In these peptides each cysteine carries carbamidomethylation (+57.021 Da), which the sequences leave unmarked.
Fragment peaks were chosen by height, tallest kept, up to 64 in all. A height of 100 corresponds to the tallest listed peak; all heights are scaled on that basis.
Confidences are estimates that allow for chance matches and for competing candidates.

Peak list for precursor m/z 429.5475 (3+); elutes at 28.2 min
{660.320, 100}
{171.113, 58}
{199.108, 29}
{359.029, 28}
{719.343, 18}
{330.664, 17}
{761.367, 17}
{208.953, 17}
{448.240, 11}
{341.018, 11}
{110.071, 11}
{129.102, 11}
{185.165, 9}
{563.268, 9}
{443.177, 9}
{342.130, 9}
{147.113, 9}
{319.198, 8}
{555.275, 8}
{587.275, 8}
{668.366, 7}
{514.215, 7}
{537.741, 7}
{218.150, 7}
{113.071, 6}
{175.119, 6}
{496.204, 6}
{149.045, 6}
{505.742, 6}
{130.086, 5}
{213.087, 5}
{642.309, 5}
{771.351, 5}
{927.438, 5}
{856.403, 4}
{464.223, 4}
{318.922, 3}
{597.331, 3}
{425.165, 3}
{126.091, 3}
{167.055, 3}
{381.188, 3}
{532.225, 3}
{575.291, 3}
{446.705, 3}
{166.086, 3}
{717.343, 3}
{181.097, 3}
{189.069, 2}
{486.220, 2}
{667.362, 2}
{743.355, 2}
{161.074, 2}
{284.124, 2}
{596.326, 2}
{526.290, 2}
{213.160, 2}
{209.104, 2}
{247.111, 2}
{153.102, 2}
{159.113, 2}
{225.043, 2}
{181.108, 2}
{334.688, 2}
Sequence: IVM[Oxidation]AHGSGGNATR, 0.90
Mods: oxidation on M3
Molecular formula: C51H87N19O18S
Calculated mass: 1285.6197 Da
Mass error: +0.7 ppm
Intensity explained: 16%
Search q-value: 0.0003
Protein match: Hydrogenase expression/formation protein HypE (hypE, A0A857DH70)
Residues: 3-15
Observed mass: 1285.621 Da
Order not fixed by the main ion series: G6-S7, G8-T12
Assigned peaks: {"110.07": "immonium H", "175.12": "y(1)", "185.17": "a(2)", "213.16": "b(2)", "464.22": "y(10)^2", "505.74": "y(11)-CH4SO^2", "537.74": "y(11)^2", "555.28": "y(12)-CH4SO^2", "575.29": "y(6)", "587.28": "y(12)^2", "719.34": "y(8)", "856.40": "y(9)", "927.44": "y(10)"}

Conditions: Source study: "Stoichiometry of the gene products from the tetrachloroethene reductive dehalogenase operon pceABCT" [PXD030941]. The biological material was derived from Dehalobacter restrictus. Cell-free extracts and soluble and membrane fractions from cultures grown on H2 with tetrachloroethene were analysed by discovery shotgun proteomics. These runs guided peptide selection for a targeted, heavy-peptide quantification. Cleavage enzyme: trypsin. The instrument was Orbitrap Exploris 480, and the fragmentation method was HCD.